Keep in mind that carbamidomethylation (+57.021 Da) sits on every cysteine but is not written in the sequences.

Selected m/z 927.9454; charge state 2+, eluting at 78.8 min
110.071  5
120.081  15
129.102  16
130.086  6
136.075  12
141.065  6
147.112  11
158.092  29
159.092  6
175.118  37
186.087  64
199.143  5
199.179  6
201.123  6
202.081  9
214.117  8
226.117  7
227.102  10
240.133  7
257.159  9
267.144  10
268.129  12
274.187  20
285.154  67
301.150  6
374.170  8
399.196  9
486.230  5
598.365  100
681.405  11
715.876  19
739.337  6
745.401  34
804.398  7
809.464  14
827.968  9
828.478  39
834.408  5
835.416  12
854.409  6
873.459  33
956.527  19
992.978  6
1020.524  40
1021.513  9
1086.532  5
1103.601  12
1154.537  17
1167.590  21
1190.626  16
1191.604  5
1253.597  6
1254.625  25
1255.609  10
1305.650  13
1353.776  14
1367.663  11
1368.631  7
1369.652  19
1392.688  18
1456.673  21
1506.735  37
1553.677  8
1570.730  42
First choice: NAVNSDSFFQM(ox)PNIVR - 99%
Mods: oxidation on M11
Elemental formula: C80H123N23O26S
Calculated mass: 1853.8730 Da
Error: +1.7 ppm
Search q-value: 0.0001
Order taken from the database: N1-A2, P12-I14
Fragment ions: immonium F = 120.081; a2 = 158.092; y1 = 175.118; b2 = 186.087; NS internal = 202.081; VN internal = 214.117; a3 = 257.159; b3-H2O = 267.144; b3-NH3 = 268.129; y2 = 274.187; b3 = 285.154; VNS internal = 301.150; b4 = 399.196; b5 = 486.230; y5 = 598.365; y6-CH4SO = 681.405; y6 = 745.401; y7-CH4SO = 809.464; y7 = 873.459; y8-CH4SO = 956.527; y8 = 1020.524; y9-CH4SO = 1103.601; y9 = 1167.590; y10-CH4SO = 1190.626; y10 = 1254.625; y11-CH4SO = 1305.650; y11 = 1369.652; y12-CH4SO = 1392.688; y12 = 1456.673; y13-CH4SO = 1506.735; y13 = 1570.730

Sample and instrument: Source species: Marchantia polymorpha. Sample details: run type: fraction series; material: thallus with rhizoids; pooled conditions: Tak-1, Tak-2, Mpfer-1, Mpmri-1; extract: strong cation exchange fractionation; fraction: SCX fraction 7. Digestion was done with trypsin. Acquisition details: instrument Q Exactive Plus, fragmentation HCD.